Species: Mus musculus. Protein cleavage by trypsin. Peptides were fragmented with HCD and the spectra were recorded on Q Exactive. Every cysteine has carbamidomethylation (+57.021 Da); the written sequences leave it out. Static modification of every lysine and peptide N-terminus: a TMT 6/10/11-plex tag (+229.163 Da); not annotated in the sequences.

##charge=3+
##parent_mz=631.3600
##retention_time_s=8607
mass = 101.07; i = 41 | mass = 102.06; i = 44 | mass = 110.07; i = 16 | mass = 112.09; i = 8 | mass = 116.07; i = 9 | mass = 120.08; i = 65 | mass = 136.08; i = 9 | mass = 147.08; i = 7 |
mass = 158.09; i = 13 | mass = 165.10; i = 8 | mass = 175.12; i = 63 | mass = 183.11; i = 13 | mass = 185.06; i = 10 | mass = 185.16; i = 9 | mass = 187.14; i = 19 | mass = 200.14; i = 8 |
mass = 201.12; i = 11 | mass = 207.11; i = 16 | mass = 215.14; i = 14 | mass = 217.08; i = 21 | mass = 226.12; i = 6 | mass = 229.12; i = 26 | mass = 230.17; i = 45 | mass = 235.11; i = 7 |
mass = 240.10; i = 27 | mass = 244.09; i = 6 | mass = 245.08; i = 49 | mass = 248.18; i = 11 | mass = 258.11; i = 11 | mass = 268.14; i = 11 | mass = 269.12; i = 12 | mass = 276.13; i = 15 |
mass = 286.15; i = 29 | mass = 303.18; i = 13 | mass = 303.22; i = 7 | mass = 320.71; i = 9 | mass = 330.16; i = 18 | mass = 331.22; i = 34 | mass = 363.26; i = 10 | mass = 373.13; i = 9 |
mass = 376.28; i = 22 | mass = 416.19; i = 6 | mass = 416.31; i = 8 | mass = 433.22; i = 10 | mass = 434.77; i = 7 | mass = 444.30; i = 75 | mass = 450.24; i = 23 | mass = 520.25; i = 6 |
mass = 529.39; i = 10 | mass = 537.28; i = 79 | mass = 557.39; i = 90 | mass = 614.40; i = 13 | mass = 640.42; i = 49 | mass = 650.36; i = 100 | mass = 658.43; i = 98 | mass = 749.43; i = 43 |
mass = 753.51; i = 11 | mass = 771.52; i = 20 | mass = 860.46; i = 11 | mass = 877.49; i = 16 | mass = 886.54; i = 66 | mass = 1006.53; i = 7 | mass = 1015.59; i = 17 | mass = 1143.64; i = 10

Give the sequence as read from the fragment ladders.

The neutral mass calculated from the precursor m/z 631.3600 and charge 3+ is 1891.058 Da.

The y ladder begins at 19.018 (water plus a proton) and is read from the C-terminus:
y1 175.12: +156.10 = R
y2 303.18: +128.06 = Q
y3 450.24: +147.06 = F
y4 537.28: +87.04 = S
y5 650.36: +113.08 = L/I
y6 749.43: +99.07 = V
y7 877.49: +128.06 = Q
y8 1006.53: +129.04 = E
Gap between the last y ion and the whole peptide (MH+): 885.54 = an open gap

b ions read from the N-terminal end; the starting point is a proton (1.007):
b1 331.22: +330.21 = T with the terminal +229.16
b2 444.30: +113.08 = L/I
b3 557.39: +113.09 = L/I
b4 658.43: +101.04 = T
b5 771.52: +113.09 = L/I
b6 886.54: +115.02 = D
b7 1015.59: +129.05 = E
b8 1143.64: +128.05 = Q

matched_peptide = TLLTLDEQVLSFQR; calculated_mass = 1891.062 Da. Note that the steps do not separate L from I.

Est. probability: 99%
Peak assignments: 101.07 [Q immonium], 102.06 [E immonium], 112.09 [R-NH3 immonium], 120.08 [F immonium], 158.09 [y(1)-NH3], 175.12 [y(1)], 183.11 [int. LS-H2O], 187.14 [int. LT-CO], 201.12 [int. LS], 207.11 [int. SF-CO], 215.14 [int. LT], 217.08 [int. DE-CO], 229.12 [int. LD], 230.17 [intact tag], 235.11 [int. SF], 240.10 [int. EQ-H2O], 245.08 [int. DE], 258.11 [int. EQ], 276.13 [int. FQ], 286.15 [y(2)-NH3], 303.18 [y(2)], 303.22 [a(1)], 330.16 [int. TLD], 331.22 [b(1)], 373.13 [int. DEQ], 416.31 [a(2)], 433.22 [y(3)-NH3], 444.30 [b(2)], 450.24 [y(3)], 520.25 [y(4)-NH3], 529.39 [a(3)], 537.28 [y(4)], 557.39 [b(3)], 640.42 [b(4)-H2O], 650.36 [y(5)], 658.43 [b(4)], 749.43 [y(6)], 753.51 [b(5)-H2O], 771.52 [b(5)], 860.46 [y(7)-NH3], 877.49 [y(7)], 886.54 [b(6)], 1006.53 [y(8)], 1015.59 [b(7)], 1143.64 [b(8)]